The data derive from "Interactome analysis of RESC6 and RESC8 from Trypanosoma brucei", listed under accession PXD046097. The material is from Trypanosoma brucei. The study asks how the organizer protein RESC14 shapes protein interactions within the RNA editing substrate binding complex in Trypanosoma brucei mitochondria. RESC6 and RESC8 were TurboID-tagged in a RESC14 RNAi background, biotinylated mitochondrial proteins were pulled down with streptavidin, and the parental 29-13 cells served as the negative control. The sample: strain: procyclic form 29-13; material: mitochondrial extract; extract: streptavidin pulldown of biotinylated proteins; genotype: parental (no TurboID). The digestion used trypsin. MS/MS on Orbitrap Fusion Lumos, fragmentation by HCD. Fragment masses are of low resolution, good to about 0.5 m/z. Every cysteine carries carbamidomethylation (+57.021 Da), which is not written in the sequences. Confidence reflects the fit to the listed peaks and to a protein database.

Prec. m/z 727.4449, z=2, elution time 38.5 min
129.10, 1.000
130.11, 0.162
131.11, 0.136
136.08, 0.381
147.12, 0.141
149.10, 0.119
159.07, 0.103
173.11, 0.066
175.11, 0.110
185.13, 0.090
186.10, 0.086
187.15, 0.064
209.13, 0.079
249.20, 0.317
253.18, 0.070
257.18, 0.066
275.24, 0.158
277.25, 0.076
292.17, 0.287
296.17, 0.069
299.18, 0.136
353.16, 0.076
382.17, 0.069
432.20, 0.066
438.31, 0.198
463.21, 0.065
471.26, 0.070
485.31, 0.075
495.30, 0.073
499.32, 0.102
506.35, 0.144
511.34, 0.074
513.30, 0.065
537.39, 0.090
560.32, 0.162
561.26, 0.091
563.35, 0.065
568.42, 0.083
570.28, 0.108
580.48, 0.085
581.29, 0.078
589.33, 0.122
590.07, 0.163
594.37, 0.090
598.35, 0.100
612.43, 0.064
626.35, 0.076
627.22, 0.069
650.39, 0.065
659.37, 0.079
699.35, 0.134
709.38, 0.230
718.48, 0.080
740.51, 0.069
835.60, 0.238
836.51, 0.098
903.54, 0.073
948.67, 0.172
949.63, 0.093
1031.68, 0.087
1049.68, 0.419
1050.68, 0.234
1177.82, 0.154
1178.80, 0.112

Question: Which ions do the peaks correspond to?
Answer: 147.12 -> y1 +K, 275.24 -> y2 +K, 438.31 -> y3 +Y, 537.39 -> y4 +V, 650.39 -> y5 +L, 835.60 -> y7 +GQ, 948.67 -> y8 +L, 1049.68 -> y9 +T, 1177.82 -> y10 +K, 589.33 -> y10++, 277.25 -> b2 +LY, 506.35 -> b4 +KT, 129.10 -> y1-H2O, 257.18 -> y2-H2O, 1031.68 -> y9-H2O, 659.37 -> b6-NH3, 249.20 -> a2, 718.48 -> precursor-H2O++, 136.08 -> Y immonium, 836.51 -> y7 isotope, 949.63 -> y8 isotope, 1050.68 -> y9 isotope, 1178.80 -> y10 isotope

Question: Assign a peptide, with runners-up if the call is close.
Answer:
* LYKTLGQLVYKK (secure)

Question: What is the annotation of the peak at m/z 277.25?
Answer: m/z 277.25, ion b2, the first 2 residues (LY), charge 1+.

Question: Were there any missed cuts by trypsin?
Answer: 2 in total, after K3 and K11.

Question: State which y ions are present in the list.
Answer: y1, y2, y3, y4, y5, y7, y8, y9 and y10.